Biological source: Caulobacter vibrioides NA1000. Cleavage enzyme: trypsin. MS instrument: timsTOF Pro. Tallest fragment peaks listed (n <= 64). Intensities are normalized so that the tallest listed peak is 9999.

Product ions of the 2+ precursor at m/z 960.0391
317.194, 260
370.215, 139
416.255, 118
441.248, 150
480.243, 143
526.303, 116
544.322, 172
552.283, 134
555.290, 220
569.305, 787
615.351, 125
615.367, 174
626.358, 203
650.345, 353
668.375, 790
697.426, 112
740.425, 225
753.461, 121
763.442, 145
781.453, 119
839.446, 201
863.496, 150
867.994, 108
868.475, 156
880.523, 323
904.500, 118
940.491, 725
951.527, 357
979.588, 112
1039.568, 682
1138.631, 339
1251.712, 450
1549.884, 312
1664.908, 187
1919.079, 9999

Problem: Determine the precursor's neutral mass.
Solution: 1918.064 Da; that is (m/z − 1.00728) times 2.

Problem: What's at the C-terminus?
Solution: Arginine (R)

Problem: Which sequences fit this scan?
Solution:
- LAANAQVLVVTHSAQVAAR, high

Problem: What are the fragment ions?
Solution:
mz,ion
317.194,y3
370.215,b4
416.255,y4
441.248,b5
544.322,y5
552.283,b6-NH3
569.305,b6
615.351,y6
626.358,y12 2+
668.375,b7
753.461,a8
763.442,b8-H2O
781.453,b8
839.446,y8
863.496,b9-NH3
867.994,y17 2+
880.523,b9
940.491,y9
951.527,parent-NH3 2+
979.588,b10
1039.568,y10
1138.631,y11
1251.712,y12
1549.884,y15
1919.079,parent